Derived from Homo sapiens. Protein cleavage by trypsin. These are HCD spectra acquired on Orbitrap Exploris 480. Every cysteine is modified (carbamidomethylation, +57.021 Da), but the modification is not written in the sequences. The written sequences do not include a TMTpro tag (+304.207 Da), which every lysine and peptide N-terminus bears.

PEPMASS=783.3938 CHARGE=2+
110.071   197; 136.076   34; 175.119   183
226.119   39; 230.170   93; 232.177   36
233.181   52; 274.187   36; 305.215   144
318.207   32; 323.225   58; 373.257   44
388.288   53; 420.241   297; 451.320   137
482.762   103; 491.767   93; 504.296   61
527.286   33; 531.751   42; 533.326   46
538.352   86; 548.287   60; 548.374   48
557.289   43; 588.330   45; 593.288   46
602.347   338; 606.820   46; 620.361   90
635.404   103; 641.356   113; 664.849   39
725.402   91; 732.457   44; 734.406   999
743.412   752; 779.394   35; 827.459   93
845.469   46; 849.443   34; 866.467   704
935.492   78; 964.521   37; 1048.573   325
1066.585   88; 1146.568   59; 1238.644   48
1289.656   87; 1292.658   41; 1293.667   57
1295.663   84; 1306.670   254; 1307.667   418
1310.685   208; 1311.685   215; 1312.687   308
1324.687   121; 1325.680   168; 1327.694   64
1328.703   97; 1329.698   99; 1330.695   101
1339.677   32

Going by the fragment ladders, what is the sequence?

The precursor's neutral mass is 1564.773 Da, given m/z 783.3938 and charge 2+.

The y-ion series, read from the C-terminus, with a start of 19.018 (water plus a proton):
y1 175.119: +156.101 = R
y2 274.187: +99.068 = V
y3 373.257: +99.070 = V
y4 504.296: +131.039 = M
y5 641.356: +137.060 = H
y7 866.467: +225.111 = maybe P + Q; order not shown
From the final y ion to the full peptide (MH+): 699.31 = a stretch that the mass alone does not identify

b ladder from the N-terminus, baseline proton = 1.007:
b1 420.241: +419.234 = D with the terminal +304.21
b2 533.326: +113.085 = L/I

From b 533.326, y 866.467 and the neutral mass: 166.99 = S(+79.97)

Result: DLS(ph)[gap 225.111]HMVVR, incomplete where a mass is shown. L = Leu or Ile.

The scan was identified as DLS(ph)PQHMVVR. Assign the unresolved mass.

225.111 Da is PQ, whose residues add up to 225.111.
Its calculated mass is 1564.776 Da, and the precursor gives 1564.773.

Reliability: confident
Assigned peaks:
ion	m/z
y1	175.12
y2	274.19
y3	373.26
y4	504.30
y5	641.36
y7	866.47
b1	420.24
b2	533.33
b6^2+	531.75
y7-17	849.44
y8-98	935.49
y9-98	1048.57
b3-98	602.35
b5-98	827.46
b6-98	964.52
b6-98^2+	482.76
b7-98^2+	548.29
precursor-98^2+	734.41
internal PQ	226.12
internal PQHMV	593.29
immonium H	110.07
cleaved tag	305.22